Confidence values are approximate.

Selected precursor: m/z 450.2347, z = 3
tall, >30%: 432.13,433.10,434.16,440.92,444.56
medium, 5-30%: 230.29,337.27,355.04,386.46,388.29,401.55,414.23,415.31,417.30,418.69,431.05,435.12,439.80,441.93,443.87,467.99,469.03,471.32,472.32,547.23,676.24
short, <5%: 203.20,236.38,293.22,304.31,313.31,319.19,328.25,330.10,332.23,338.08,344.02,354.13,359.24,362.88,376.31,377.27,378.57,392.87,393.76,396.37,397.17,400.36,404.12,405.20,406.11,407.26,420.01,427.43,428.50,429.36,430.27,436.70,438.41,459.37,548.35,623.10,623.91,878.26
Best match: LK(+229.16)SDEDQER
Confidence in the match: 98%
Theoretical neutral mass: 1347.6833 Da
Precursor mass error: -0.8 ppm
Matched intensity: 39%
Backbone bonds with an ion: 4 of 8
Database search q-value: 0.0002
Source protein: Peptidyl-prolyl cis-trans isomerase FKBP10 (Fkbp10, Q61576)
Residues: 568-576
Species: Mus musculus
Observed mass: 1347.682 Da
Residues whose order the peaks leave open: L1-K2, S3-D4, Q7-R9
What each peak is:
mz,ion
337.27,b4 2+
414.23,y3-H2O
431.05,y7-H2O 2+ or y7-NH3 2+
432.13,y3
439.80,y7 2+
444.56,parent-H2O 3+
471.32,b2
547.23,y4
548.35,y4 isotope
676.24,y5
878.26,y7

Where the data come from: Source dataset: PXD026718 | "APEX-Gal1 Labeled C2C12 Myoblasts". The sample is from Mus musculus. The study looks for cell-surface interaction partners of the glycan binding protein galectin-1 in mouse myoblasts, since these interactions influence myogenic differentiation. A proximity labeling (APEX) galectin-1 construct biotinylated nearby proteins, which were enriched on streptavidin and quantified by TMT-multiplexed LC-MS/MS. Recorded for this sample: strain: C2C12; material: myoblast cells; treatment: APEX-galectin-1 proximity labeling; extract: streptavidin enrichment of biotinylated proteins. Proteins were proteolysed with trypsin. Acquisition: CID on Orbitrap Fusion. MS2 resolution: low (0.5 m/z tolerance).